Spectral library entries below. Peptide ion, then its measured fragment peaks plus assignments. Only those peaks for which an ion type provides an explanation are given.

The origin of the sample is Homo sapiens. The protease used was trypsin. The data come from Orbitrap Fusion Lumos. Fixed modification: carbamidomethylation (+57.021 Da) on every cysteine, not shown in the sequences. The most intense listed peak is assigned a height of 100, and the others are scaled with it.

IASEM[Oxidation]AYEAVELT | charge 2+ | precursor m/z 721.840
102.055 58 y1-18
120.066 55 y1
136.076 74 imm. Y
185.128 22 b2
215.139 87 y2-18
300.156 21 internal EAV
344.181 20 y3-18
364.152 17 internal AYE
435.155 16 internal ASEM[Oxidation]
548.242 17 b5
619.269 32 b6
782.324 27 b7
911.381 65 b8
964.412 27 b9-18
982.418 100 b9
1063.482 16 b10-18
1081.488 29 b10
Estimated confidence: 99%

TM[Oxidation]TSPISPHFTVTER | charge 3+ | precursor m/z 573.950
110.072 9 imm. H
120.081 6 imm. F
175.120 11 y1
183.149 12 internal PI-28
185.092 12 b2-64
211.144 9 internal PI
231.080 6 b2-18
235.120 8 internal PH
249.091 53 b2
280.168 7 internal SPI-18
286.141 10 b3-64
298.177 21 internal SPI
350.138 11 b3
419.159 8 b4-18
445.231 37 y7(2+)
493.758 28 y8(2+)
504.278 10 y4
528.269 6 y9-18(2+)
537.274 30 y9(2+)
552.618 10 prec-64(3+)
552.954 13 prec-64(3+) isotope
567.949 9 prec-18(3+)
568.282 12 prec-17(3+)
593.816 6 y10(2+)
605.327 30 y5
642.342 100 y11(2+)
676.856 6 y12-18(2+)
677.351 8 y12-17(2+)
685.858 33 y12(2+)
727.376 9 y13-18(2+)
727.877 10 y13-18(2+) isotope
736.382 38 y13(2+)
752.395 43 y6
889.460 13 y7
986.507 64 y8
1073.541 37 y9
1186.631 8 y10
1283.686 9 y11
Estimated confidence: 99%